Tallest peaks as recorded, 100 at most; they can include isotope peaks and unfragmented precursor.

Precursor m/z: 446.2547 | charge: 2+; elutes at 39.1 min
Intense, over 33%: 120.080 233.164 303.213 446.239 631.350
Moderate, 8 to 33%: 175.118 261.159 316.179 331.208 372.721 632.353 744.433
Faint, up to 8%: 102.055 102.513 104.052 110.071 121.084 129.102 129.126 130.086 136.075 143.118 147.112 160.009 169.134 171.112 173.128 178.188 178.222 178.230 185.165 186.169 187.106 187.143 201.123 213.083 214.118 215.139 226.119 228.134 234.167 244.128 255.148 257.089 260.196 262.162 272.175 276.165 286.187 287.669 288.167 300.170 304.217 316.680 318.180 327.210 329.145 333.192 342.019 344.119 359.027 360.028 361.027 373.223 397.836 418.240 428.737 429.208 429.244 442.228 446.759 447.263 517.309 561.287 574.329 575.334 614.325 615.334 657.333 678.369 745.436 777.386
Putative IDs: {"FLGGVDKR": "99%"}
Elemental formula: C40H66N12O11
Calculated monoisotopic mass: 890.4974 Da
Mass error: -2.9 ppm
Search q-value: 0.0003
Protein match: ADP/ATP translocase 2 (SLC25A5, P05141)
Taxon: Homo sapiens
Peaks accounted for: 120.080 -> F immonium, 121.084 -> F immonium isotope, 143.118 -> int LG-CO, 171.112 -> int LG, 175.118 -> y1, 214.118 -> int GGV, 228.134 -> int LGG, 233.164 -> a2, 234.167 -> a2 isotope, 244.128 -> int DK, 261.159 -> b2, 262.162 -> b2 isotope, 286.187 -> y2-NH3, 287.669 -> y5++, 300.170 -> b3-H2O, 303.213 -> y2, 304.217 -> y2 isotope, 316.179 -> y6++, 316.680 -> y6++ isotope, 318.180 -> b3, 329.145 -> int GGVD, 372.721 -> y7++, 373.223 -> y7++ isotope, 418.240 -> y3, 517.309 -> y4, 574.329 -> y5, 575.334 -> y5 isotope, 614.325 -> y6-NH3, 615.334 -> y6-NH3 isotope, 631.350 -> y6, 632.353 -> y6 isotope, 744.433 -> y7, 745.436 -> y7 isotope

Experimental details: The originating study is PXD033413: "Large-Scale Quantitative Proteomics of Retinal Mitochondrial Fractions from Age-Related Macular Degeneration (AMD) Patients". Source organism: Homo sapiens. Recorded for this sample: material: retinal pigment epithelium, organelle-enriched fraction; clinical group: early AMD (Minnesota Grading System stage 2). Digestion protease: trypsin. Data acquired on Orbitrap Fusion Lumos.